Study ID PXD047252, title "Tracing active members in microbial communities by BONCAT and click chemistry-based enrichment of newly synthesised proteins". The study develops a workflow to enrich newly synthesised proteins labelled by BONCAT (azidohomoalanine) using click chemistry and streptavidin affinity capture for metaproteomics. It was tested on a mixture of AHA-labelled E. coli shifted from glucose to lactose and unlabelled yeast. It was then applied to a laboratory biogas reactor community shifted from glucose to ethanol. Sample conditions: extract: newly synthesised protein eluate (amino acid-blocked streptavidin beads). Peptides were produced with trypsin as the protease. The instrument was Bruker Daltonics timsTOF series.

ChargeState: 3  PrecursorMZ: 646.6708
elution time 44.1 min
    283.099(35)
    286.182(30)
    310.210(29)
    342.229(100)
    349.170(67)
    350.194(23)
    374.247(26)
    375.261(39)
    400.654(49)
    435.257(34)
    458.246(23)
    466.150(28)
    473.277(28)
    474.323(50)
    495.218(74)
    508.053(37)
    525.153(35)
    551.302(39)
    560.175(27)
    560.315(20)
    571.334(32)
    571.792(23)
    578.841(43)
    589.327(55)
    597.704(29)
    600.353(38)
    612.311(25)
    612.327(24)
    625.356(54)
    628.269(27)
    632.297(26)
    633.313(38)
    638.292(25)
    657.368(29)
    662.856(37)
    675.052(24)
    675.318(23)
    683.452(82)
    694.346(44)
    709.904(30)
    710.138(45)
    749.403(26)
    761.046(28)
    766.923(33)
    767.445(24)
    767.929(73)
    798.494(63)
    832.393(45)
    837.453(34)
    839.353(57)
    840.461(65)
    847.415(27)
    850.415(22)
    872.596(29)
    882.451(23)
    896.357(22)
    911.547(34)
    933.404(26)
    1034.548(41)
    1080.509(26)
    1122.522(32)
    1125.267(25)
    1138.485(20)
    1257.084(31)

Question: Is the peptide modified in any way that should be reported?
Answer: None.

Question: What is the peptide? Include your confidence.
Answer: EEFNAVAHELDPIVAKR (very high, 99%)

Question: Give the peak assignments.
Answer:
374.247 y3
683.452 y6
342.229 y6^2
589.327 y10^2
709.904 y13^2
766.923 y14^2
840.461 y15^2
882.451 b16^2
286.182 y2-NH3
1122.522 b10-H2O
310.210 int(PIV)
495.218 int(HELD)